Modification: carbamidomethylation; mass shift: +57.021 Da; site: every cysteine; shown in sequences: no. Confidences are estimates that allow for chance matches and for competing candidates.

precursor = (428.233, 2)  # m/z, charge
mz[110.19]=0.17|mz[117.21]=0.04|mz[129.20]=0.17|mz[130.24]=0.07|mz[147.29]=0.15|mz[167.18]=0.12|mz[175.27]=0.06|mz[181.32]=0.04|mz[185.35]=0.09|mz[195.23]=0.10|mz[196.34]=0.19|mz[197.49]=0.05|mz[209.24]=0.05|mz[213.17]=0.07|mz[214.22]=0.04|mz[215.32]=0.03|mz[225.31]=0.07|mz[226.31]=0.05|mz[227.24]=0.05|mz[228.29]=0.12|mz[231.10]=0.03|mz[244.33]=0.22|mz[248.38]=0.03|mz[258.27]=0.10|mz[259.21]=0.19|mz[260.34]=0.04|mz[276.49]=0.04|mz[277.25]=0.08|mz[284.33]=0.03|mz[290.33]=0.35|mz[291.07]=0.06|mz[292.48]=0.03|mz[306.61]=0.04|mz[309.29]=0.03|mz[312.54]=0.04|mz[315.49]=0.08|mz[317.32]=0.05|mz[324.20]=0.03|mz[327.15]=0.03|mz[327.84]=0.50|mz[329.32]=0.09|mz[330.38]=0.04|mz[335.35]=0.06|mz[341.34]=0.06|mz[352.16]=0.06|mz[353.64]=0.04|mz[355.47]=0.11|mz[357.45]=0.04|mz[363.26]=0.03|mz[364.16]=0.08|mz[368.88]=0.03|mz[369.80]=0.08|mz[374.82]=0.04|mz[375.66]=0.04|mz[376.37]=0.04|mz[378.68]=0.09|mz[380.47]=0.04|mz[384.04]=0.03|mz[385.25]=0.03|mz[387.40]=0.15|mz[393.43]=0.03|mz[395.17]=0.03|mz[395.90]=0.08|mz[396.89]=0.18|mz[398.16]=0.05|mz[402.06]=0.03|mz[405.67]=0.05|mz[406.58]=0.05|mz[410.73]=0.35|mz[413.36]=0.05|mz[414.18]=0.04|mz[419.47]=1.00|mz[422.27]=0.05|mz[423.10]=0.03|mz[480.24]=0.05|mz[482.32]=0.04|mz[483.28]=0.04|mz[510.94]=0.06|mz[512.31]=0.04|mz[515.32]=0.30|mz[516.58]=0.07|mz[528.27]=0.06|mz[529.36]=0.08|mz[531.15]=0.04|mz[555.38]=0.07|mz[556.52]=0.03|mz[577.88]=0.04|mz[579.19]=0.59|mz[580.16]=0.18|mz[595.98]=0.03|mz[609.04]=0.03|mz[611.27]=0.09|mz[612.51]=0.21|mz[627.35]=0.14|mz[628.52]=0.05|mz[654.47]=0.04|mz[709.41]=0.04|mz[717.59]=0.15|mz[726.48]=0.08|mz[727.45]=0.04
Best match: QPEKEPK (55%) / KDVHMPK with an M+1 precursor (10%) / other (35%)
The evidence is split between these peptides.
Measured neutral mass: 854.451 Da
Fragment ions for the first candidate:
| m/z | ion |
|---|---|
| 147.29 | y1 |
| 244.33 | y2 |
| 612.51 | b5 |
| 129.20 | y1-H2O |
| 209.24 | b2-NH3 |
| 419.47 | precursor-H2O 2+ |

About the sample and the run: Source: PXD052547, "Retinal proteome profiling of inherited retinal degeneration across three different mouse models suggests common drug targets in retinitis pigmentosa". Organism(s): Mus musculus. The sample: material: retina; genotype: RhoP23H/WT heterozygous; health: retinitis pigmentosa model (autosomal dominant). The protein sample was treated with trypsin for digestion. Mass spectrometer Orbitrap Fusion Lumos, fragmentation HCD. Fragment tolerance: 0.5 m/z.